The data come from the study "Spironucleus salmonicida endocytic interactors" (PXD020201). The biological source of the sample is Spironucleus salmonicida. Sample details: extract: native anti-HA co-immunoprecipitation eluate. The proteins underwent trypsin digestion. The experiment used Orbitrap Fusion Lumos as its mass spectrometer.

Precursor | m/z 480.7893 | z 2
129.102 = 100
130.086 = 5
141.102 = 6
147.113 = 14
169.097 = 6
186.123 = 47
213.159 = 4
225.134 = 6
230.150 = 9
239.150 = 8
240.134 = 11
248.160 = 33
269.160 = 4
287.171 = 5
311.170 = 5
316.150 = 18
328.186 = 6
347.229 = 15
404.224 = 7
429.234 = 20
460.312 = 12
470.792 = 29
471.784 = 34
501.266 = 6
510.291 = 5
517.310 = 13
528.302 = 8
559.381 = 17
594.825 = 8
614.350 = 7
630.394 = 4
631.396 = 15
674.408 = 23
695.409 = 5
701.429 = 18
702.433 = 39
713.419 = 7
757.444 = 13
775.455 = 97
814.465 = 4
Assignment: GKTDVLVTK [confident]
Modifications: none | Formula: C42H77N11O14 | Calculated mass: 959.5651 Da | Cleavages seen: 7 of 8 | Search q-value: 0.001 | Protein match: rRNA 2'-O-methyltransferase fibrillarin (SS50377_13348, V6LQL9) | Residues: 110-118 | Measured neutral mass: 959.564 Da | Order taken from the database: G1-K2
Annotation:
y1-H2O 129.10
y1-NH3 130.09
y1 147.11
b2-NH3 169.10
b2 186.12
int VL 213.16
y2-H2O 230.15
y2 248.16
b3-H2O 269.16
b3 287.17
int TDV 316.15
int DVL 328.19
y3 347.23
int TDVL 429.23
y4 460.31
p-H2O²⁺ 471.78
b5 501.27
y5 559.38
b6 614.35
y6 674.41
b7-H2O 695.41
b7 713.42
y7-H2O 757.44
y7 775.46
b8 814.47
Another precursor seems to contribute: QKALLQTR [z=2] - y3 404.22, y4 517.31, y5 630.39, y6 701.43